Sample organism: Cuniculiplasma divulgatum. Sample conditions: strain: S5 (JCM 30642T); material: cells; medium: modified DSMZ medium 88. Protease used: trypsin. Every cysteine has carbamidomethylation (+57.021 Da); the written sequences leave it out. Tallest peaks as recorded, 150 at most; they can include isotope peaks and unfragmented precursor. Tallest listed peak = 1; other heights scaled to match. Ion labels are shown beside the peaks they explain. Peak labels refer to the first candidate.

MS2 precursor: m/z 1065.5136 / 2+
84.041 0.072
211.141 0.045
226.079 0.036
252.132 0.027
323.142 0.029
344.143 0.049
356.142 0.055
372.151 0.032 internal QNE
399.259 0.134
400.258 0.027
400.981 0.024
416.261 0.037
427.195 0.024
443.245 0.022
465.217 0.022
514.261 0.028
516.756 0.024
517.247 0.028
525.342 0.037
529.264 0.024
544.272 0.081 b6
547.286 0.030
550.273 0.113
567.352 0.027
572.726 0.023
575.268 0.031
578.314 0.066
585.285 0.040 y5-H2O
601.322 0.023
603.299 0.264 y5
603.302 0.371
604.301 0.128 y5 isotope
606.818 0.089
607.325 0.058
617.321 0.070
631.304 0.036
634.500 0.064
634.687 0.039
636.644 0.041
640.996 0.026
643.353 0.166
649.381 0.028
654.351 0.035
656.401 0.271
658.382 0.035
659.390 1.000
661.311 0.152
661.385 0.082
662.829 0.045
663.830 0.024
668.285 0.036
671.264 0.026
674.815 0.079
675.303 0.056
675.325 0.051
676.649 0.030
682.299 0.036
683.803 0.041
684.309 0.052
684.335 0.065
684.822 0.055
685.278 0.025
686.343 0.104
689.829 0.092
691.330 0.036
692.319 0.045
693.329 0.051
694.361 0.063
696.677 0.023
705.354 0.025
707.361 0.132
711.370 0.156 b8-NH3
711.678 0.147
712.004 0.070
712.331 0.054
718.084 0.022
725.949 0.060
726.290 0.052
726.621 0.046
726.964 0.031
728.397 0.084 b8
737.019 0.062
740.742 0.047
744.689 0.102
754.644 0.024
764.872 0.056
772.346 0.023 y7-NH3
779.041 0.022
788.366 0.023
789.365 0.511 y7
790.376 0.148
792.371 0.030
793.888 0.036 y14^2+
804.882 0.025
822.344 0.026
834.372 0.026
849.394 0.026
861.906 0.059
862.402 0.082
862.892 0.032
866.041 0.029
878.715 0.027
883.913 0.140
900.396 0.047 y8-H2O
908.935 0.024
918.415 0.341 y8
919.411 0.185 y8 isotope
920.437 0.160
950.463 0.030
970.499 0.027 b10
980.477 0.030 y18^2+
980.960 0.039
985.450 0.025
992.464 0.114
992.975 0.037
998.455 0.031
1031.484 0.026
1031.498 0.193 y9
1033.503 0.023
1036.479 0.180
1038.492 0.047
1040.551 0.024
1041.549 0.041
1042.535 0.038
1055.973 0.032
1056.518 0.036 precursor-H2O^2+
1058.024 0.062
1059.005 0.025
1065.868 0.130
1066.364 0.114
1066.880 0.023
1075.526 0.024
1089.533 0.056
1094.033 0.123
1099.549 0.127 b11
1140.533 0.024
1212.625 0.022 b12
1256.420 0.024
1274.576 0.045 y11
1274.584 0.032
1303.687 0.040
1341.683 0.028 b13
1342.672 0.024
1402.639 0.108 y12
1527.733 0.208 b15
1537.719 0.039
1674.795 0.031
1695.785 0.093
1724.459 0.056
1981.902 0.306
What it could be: {"AVSQASALQNELEGEPEETK": "90%"}
Modifications: none; Calculated mass: 2129.0124 Da; Precursor error: +0.1 ppm; Explained intensity: 25%; Bonds covered: 9 of 19; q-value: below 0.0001; Protein match: Large ribosomal subunit protein uL10 (rpl10, A0A1N5SI66); Residues: 267-286; Protein's organism: Cuniculiplasma divulgatum; Neutral mass: 2129.013 Da